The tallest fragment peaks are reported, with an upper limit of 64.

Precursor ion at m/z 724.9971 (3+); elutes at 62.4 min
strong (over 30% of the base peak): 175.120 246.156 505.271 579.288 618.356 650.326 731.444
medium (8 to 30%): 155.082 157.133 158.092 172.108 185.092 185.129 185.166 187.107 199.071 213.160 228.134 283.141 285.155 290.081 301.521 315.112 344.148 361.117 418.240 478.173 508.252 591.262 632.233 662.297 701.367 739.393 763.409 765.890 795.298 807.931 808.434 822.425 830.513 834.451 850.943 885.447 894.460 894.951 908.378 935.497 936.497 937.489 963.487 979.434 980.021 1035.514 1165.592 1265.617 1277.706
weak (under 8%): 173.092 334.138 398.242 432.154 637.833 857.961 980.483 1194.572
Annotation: y1-NH3 = 158.092, y1 = 175.120, b2-H2O = 185.092, y2 = 246.156, int PGC(cam) = 315.112, int AFD = 334.138, int AC(cam)E = 361.117, int AAC(cam)E = 432.154, int PGC(cam)Y = 478.173, y4 = 508.252, y5 = 579.288, int PGC(cam)YI = 591.262, b6 = 632.233, y6 = 650.326, int PGC(cam)YIA = 662.297, y7 = 763.409, b7 = 795.298, y8 = 834.451, b8 = 908.378, y9 = 963.487, b9 = 979.434, y11 = 1194.572, y12 = 1265.617
First choice: TTDPGC(cam)YIAAC(cam)EALAAFDAR [0.99]
Elemental formula: C92H141N25O32S2
Share of listed intensity explained: 45%
Measured neutral mass: 2171.969 Da
Order not fixed by the main ion series: T1-C6, A10-C11, F17-D18

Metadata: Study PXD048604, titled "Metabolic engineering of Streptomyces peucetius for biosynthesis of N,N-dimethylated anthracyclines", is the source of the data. This sample is of Streptomyces peucetius subsp. caesius origin. Cleavage enzyme: trypsin. These are HCD spectra acquired on Q Exactive HF.